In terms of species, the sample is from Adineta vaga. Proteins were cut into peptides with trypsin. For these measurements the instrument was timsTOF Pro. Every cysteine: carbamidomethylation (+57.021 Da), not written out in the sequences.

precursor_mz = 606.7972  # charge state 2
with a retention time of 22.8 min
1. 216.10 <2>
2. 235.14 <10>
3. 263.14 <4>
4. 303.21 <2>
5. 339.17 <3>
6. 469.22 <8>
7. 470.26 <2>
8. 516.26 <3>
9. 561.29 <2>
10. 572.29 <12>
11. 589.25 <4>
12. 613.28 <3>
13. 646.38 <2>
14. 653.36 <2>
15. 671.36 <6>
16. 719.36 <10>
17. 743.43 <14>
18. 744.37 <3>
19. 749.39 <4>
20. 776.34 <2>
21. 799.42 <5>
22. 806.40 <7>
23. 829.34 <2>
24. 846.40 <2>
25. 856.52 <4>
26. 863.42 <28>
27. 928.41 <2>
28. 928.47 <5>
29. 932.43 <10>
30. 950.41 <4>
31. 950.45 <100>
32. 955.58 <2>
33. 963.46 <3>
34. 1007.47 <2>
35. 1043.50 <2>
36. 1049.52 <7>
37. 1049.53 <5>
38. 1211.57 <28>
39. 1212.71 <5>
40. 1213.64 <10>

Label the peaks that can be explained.
235.14 -> a2+, 263.14 -> b2+, 469.22 -> y3+, 516.26 -> y9-H2O++, 589.25 -> y4-NH3+, 719.36 -> y5+, 744.37 -> b7+, 806.40 -> y6+, 846.40 -> y7-NH3+, 863.42 -> y7+, 950.45 -> y8+, 1049.52 -> y9+

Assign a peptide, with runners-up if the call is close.
YVSGSIHMYR (confident)